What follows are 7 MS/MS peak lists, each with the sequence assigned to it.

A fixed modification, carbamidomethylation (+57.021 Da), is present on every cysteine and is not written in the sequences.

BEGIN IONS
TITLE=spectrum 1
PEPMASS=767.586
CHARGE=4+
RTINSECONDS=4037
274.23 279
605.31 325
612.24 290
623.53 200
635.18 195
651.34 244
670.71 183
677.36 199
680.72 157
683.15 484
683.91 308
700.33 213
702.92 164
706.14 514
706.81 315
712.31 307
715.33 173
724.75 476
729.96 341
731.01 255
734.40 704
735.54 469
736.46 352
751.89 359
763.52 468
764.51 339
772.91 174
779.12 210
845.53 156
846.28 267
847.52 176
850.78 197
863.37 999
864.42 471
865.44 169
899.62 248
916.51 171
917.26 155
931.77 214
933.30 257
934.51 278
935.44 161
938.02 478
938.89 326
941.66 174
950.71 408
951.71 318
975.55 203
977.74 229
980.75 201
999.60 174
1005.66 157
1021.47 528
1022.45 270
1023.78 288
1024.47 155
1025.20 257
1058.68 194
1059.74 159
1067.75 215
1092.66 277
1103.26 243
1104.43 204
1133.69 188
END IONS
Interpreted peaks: y2 +VR (274.23) | y5 +DTD (605.31) | y6 +E (734.40) | y7 +E (863.37) | y8 +A (934.51) | y9 +S (1021.47) | y25+++ (938.02) | y26+++ +Q (980.75) | b18++ (950.71) | b19+++ +M[+15.9949] (683.15) | b20++ +S (1067.75) | b20+++ (712.31) | b21++ +A (1103.26) | b18-H2O++ (941.66) | b20-H2O++ (1058.68) | y7 isotope (864.42) | y8 isotope (935.44) | y9 isotope (1022.45)
Best match: AGQDM[+15.9949]GLEHGFEKPLDSAM[+15.9949]SAEEDTDVR
Confidence: good
Theoretical neutral mass: 3066.3183 Da | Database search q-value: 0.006

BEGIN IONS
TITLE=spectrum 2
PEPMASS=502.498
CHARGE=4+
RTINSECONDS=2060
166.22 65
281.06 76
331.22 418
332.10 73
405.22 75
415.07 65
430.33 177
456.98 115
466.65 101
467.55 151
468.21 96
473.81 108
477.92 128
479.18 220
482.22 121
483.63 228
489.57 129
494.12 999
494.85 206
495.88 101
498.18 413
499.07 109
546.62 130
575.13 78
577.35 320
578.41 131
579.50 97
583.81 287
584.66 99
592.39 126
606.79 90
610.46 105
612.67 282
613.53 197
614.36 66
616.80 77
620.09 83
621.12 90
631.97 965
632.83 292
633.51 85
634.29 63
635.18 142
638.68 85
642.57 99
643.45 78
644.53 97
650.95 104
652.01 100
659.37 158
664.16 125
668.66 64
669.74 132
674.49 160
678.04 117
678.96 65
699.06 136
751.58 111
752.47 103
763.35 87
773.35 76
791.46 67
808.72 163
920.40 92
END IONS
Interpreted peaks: y3 +PSK (331.22) | y3++ (166.22) | y4 +V (430.33) | y5 +M[+15.9949] (577.35) | y7 +TL (791.46) | y8 +E (920.40) | y11++ +KKV (638.68) | y17+++ (631.97) | b9++ (494.85) | b12++ +VET (659.37) | y7-H2O (773.35) | p-H2O++++ (498.18) | y5 isotope (578.41)
Best match: NGSDDQDKKVETLM[+15.9949]VPSK
Confidence: firm
Theoretical neutral mass: 2005.9626 Da | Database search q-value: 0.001

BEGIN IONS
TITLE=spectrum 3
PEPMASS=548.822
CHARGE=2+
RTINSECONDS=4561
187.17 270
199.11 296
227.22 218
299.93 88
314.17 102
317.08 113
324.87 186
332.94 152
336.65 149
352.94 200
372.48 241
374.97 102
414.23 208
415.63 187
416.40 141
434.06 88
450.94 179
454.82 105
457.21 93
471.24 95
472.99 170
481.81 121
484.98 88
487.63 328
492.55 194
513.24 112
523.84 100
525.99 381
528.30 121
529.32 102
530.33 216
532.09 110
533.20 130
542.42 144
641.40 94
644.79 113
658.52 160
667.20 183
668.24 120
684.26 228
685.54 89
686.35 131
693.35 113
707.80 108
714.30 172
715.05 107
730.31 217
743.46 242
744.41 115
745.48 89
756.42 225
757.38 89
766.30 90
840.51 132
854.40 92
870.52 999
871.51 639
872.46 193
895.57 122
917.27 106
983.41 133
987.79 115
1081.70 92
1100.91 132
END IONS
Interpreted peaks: y6 (530.33) | y7 +K (658.52) | y9 +VI (870.52) | b2 +EP (227.22) | b8 (766.30) | y3-NH3 (314.17) | y7-NH3 (641.40) | a2 (199.11) | y9 isotope (871.51)
Best match: EPVIKGAASPK
Confidence: good
Theoretical neutral mass: 1095.6288 Da | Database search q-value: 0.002

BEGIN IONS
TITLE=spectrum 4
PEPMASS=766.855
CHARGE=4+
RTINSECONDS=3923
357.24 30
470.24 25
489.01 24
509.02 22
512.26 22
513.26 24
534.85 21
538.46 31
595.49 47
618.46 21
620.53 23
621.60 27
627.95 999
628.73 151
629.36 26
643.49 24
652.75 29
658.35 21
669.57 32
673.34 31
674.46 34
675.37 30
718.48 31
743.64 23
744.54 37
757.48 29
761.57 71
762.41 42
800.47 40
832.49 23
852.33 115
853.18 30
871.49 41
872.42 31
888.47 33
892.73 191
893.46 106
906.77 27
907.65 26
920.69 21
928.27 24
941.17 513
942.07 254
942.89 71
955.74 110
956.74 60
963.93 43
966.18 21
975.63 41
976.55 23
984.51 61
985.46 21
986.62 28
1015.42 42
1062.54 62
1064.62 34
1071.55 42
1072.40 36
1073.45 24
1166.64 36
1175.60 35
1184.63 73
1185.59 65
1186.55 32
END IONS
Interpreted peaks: y5 (674.46) | y8 +PED (1015.42) | y14++ (800.47) | y16++ +PS (892.73) | y17++ +P (941.17) | y17+++ (627.95) | y26+++ (955.74) | b5 (512.26) | b10 (1071.55) | b11 +L (1184.63) | b11-H2O (1166.64) | b10 isotope (1072.40) | b11 isotope (1185.59)
Best match: AEPLTPM[+15.9949]EDALPPSLSGQAKPEDSDCHR
Confidence: good
Theoretical neutral mass: 3063.3914 Da | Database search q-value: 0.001

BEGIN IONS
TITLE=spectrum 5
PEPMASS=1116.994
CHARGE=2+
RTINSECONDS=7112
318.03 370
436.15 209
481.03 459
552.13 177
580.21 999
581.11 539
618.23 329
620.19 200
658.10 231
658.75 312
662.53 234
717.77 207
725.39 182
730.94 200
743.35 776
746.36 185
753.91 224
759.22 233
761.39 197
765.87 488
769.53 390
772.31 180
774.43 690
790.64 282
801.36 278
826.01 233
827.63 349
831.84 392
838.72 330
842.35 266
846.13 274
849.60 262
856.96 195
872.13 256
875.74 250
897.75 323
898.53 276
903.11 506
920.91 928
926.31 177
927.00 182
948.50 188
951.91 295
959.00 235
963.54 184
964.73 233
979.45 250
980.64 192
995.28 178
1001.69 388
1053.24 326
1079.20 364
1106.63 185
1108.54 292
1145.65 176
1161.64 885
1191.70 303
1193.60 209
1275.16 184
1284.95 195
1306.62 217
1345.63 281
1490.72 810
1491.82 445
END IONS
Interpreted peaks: y5 (618.23) | y10 (1193.60) | y11 +L (1306.62) | y13 +PS (1490.72) | y14++ +Y (827.63) | b3 +DSD (318.03) | b4 +Y (481.03) | b5 +V (580.21) | b6 +Y (743.35) | b6-H2O (725.39) | a5 (552.13) | y13 isotope (1491.82)
Best match: DSDYVYPSLESDEDNPIFK
Confidence: good
Theoretical neutral mass: 2231.9746 Da | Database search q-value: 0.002

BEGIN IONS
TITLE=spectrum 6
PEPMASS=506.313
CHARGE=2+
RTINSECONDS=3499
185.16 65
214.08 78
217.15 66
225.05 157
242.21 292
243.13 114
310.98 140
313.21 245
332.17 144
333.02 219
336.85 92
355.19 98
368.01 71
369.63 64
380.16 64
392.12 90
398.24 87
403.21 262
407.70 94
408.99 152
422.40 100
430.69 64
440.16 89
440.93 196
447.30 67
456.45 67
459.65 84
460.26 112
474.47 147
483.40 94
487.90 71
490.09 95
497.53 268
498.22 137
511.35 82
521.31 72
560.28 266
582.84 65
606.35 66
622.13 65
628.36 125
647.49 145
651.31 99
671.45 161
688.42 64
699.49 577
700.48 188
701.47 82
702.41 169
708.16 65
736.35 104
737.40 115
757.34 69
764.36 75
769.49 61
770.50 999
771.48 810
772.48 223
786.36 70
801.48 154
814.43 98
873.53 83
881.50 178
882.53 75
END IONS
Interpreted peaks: y6 (699.49) | y7 +A (770.50) | b2 +KI (242.21) | b3 +A (313.21) | b5 +VV (511.35) | b7 +QP (736.35) | y3-H2O (355.19) | b2-NH3 (225.05) | a2 (214.08) | p-H2O++ (497.53) | y6 isotope (700.48)
Best match: KIAVVQPEK
Confidence: good
Theoretical neutral mass: 1010.6124 Da | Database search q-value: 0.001

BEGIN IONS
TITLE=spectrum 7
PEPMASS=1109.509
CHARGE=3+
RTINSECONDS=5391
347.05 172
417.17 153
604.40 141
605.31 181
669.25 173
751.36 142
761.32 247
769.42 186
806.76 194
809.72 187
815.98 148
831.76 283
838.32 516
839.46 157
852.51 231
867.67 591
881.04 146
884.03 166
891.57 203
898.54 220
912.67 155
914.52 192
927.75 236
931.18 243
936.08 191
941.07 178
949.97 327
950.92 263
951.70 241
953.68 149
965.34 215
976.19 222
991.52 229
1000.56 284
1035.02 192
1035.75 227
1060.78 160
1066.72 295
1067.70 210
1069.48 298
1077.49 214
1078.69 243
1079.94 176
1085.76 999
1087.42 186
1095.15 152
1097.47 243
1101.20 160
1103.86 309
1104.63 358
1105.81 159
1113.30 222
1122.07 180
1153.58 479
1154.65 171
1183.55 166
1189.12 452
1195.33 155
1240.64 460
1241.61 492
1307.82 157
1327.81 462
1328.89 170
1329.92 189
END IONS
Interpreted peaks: y6 (604.40) | y7 +F (751.36) | y8 +S (838.32) | y10 +DI (1066.72) | y11 +S (1153.58) | y12 +S (1240.64) | y13 +S (1327.81) | b4 (417.17) | b11 (1183.55) | b18++ (949.97) | b19++ +T (1000.56) | b21++ +SS (1087.42) | b18-H2O++ (941.07) | b19-H2O++ (991.52) | b21-H2O++ (1078.69) | b22-H2O++ (1122.07) | p-H2O+++ (1103.86) | y8 isotope (839.46) | y10 isotope (1067.70) | y11 isotope (1154.65) | y13 isotope (1328.89)
Best match: SLTDPSQESHTEAISDAETSSSDISFSGIATR
Confidence: good
Theoretical neutral mass: 3325.5070 Da | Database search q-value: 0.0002

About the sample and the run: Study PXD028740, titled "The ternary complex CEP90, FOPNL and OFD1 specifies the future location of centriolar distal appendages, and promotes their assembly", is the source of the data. The sample was obtained from Homo sapiens. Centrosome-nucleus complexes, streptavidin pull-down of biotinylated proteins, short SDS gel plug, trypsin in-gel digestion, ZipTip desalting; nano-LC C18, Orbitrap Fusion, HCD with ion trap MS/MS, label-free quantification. Recorded for this sample: strain: HEK293 Flp-In T-REx; material: centrosome-nucleus complexes; extract: streptavidin pull-down (BioID). The proteins were cleaved with trypsin. Peptides were fragmented with CID and the spectra were recorded on Orbitrap Fusion. Expect fragment mass errors of up to 0.5 m/z.